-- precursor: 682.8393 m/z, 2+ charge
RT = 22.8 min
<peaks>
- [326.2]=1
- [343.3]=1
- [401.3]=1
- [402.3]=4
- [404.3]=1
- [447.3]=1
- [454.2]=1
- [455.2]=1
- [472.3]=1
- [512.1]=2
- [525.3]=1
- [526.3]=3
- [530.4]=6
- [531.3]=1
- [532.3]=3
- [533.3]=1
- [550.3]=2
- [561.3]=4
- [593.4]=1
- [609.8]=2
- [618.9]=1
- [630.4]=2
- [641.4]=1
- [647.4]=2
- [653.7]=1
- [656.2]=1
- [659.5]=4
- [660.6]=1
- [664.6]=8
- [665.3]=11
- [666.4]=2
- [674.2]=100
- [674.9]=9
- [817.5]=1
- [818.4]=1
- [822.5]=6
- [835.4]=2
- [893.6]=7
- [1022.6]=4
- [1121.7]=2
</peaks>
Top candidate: QDVEAYEKPASK, confident, 99%
Modified residues: none | Elemental formula: C59H93N15O22 | Precursor error: +1.5 ppm | Protein match: Dihydrolipoyllysine-residue succinyltransferase component of 2-oxoglutarate dehydrogenase complex (odhB, P16263) | Residues: 154-165 | Organism: Bacillus subtilis | Residues whose order the peaks leave open: Q1-D2, P9-K12
Identified fragments:
- y4, 402.3
- y9^2+, 512.1
- b5-17, 526.3
- y5, 530.4
- y5 isotope, 531.3
- y10^2+, 561.3
- y6, 659.5
- y6 isotope, 660.6
- parent-18^2+, 674.2
- y7, 822.5
- b7, 835.4
- y8, 893.6
- y9, 1022.6
- y10, 1121.7

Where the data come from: Sample: Bacillus subtilis subsp. subtilis str. 168. The sample: strain: 168 trp+; material: cells; extract: trypsin digest; method: LTQ Orbitrap Elite, CID. The proteins underwent trypsin digestion. Acquired with CID fragmentation. The fragment scans are low resolution (about ±0.5 m/z).